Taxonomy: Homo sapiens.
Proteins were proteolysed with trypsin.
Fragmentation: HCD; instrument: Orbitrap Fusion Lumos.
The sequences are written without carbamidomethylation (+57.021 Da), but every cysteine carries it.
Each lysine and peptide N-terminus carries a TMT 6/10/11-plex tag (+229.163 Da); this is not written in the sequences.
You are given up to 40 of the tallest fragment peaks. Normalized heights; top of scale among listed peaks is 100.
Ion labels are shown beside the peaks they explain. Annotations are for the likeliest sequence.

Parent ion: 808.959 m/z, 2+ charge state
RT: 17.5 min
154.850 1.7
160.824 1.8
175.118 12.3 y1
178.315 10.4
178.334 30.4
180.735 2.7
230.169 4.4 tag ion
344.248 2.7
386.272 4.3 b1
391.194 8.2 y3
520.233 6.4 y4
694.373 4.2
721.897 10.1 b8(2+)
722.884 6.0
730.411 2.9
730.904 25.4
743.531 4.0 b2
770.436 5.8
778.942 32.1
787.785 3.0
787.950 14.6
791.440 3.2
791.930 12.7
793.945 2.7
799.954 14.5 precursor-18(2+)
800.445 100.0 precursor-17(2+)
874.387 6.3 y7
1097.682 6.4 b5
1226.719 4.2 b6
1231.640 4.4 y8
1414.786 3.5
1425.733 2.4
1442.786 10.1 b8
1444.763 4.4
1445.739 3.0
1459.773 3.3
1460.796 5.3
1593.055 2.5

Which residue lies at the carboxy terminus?
Arginine, i.e. R.

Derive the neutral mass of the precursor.
Multiplying (m/z − 1.00728) by 2 gives a neutral mass of 1615.903 Da.

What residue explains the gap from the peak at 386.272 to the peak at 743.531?
Difference 357.259, in line with lysine (K) with a TMT 6/10/11-plex tag (residue mass 357.258).

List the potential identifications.
RKPQEESER (confidence 98%)

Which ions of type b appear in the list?
b1, b2, b5, b6 and b8.